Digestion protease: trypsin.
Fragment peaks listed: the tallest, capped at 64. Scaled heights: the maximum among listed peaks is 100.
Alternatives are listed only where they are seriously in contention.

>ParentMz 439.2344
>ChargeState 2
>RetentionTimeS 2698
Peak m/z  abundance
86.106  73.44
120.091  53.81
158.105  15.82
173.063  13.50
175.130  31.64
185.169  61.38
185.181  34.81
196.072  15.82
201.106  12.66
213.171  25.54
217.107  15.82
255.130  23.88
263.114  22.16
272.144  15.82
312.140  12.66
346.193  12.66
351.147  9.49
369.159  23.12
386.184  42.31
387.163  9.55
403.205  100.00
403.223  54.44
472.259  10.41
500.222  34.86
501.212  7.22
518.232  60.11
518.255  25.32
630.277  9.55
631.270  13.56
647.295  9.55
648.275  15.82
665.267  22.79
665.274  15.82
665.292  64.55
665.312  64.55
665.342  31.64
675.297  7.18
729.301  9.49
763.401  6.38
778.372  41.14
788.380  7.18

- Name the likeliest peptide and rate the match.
  #1 VLFDGGNR, 99%

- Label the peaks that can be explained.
  403.205  y(4)
665.292  y(6)
518.232  y(5)
386.184  y(4)-NH3
778.372  y(7)
500.222  y(5)-H2O
648.275  y(6)-NH3
647.295  y(6)-H2O
501.212  y(5)-NH3

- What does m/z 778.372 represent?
  m/z 778.372 is due to y(7), that is, the last 7 residues (LFDGGNR), charge 1+.

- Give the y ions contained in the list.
  y4, y5, y6 and y7.